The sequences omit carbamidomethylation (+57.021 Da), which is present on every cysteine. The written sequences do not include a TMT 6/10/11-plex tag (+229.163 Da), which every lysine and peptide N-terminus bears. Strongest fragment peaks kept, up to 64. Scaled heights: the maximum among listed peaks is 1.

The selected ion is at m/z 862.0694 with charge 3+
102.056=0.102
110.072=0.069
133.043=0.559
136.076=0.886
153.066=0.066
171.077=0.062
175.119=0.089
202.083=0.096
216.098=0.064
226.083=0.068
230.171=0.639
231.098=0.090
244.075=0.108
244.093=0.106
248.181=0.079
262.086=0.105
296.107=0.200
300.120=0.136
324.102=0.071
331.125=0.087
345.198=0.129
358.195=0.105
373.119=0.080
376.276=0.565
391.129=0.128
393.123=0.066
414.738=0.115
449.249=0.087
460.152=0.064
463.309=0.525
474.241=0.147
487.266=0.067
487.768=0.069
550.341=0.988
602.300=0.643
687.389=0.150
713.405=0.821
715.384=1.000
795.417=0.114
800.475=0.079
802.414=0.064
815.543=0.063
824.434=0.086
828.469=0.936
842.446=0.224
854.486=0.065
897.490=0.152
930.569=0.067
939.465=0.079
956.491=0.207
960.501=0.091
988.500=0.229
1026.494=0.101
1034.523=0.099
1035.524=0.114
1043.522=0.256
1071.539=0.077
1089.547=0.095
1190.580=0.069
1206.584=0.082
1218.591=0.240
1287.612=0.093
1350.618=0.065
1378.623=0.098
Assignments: 376.276 is y1; 463.309 is y2; 550.341 is y3; 713.405 is y4; 842.446 is y5; 956.491 is y6; 1043.522 is y7; 1206.584 is y8; 345.198 is b1; 474.241 is b2; 602.300 is b3; 715.384 is b4; 828.469 is b5; 988.500 is b6; 1089.547 is b7; 1218.591 is b8; 1378.623 is b9; 824.434 is y5-18; 939.465 is y6-17; 1026.494 is y7-17; 1071.539 is b7-18; 687.389 is a4; 800.475 is a5; 960.501 is a6; 1350.618 is a9; 202.083 is int SN; 216.098 is int NE-28; 226.083 is int NE-18; 231.098 is int TE; 244.075 is int CT-18; 244.093 is int NE; 262.086 is int CT; 296.107 is int CY-28; 324.102 is int CY; 331.125 is int SNE; 373.119 is int CTE-18; 391.129 is int CTE; 102.056 is imm. E; 133.043 is imm. C(cam); 136.076 is imm. Y; 230.171 is whole tag
Assignment: DEQLLCTECYSNEYSSK
Match confidence: 99%
Formula: C103[13C]8H172N24[15N]2O40S2; Bonds covered: 16 of 16; Protein: Four and a half LIM domains 2a (FHL2, A0A669CAF9); Taxon: Oreochromis niloticus; Measured neutral mass: 2583.186 Da; Order not fixed by the main ion series: none

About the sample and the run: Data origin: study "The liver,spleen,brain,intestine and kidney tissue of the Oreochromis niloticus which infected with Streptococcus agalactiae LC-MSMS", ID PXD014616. This sample is of Oreochromis niloticus niloticus origin. Nile tilapia were infected with a virulent Streptococcus agalactiae strain (HN016) or its attenuated passage-derived strain (YM001), alongside uninfected controls, to study how the pathogen causes acute meningitis. Host tissues were analysed by TMT-labelled quantitative proteomics with high-pH peptide fractionation. Protein digestion was performed with trypsin. For these measurements the instrument was Q Exactive and fragmentation was done by HCD.